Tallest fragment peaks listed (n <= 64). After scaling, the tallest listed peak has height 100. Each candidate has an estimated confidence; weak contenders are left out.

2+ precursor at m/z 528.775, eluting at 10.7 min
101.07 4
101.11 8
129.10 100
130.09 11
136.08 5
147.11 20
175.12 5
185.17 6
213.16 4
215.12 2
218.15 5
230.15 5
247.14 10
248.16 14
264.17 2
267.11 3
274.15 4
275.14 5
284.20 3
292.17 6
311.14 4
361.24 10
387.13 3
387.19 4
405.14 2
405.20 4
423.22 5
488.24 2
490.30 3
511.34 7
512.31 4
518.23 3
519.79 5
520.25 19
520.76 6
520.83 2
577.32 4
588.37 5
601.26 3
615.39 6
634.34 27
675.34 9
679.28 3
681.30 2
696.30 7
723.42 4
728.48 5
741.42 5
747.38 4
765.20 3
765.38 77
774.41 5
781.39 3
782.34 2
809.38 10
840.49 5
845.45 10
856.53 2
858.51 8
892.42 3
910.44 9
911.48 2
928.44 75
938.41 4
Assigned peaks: a1 at 101.11, y1-H2O at 129.10, y1-NH3 at 130.09, Imm-Y at 136.08, y1 at 147.11, y2-H2O at 230.15, y2 at 248.16, a2 at 264.17, b2-H2O at 274.15, b2-NH3 at 275.14, b2 at 292.17, y3 at 361.24, internal GSEL at 387.19, b7(2+) at 405.20, y5 at 577.32, y6 at 634.34, b6-NH3 at 679.28, b6 at 696.30, y7-H2O at 747.38, y7 at 765.38, a7 at 781.39, b7 at 809.38, b8-H2O at 892.42, b8 at 910.44, y8 at 928.44
Proposed peptide: KYMGSELTK (99%)
Mods: none | Calculated mass: 1055.5321 Da | Bond coverage: 7 of 8 | Protein: D-3-phosphoglycerate dehydrogenase (Amuc_0705, B2UQ07)
Probably co-isolated: VLAVGDEAKR [z=2] - y1 at 175.12, b2 at 213.16, b3 at 284.20, y6 at 675.34, y7 at 774.41, y8 at 845.45

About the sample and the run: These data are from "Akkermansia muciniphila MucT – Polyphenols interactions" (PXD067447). In terms of species, the sample is from Akkermansia muciniphila ATCC BAA-835. The sample: strain: MucT (ATCC BAA-835); material: cells; medium: basal medium; treatment: vehicle control; time: 21 h. The digest was prepared with trypsin. Setup: Orbitrap Exploris 480, HCD.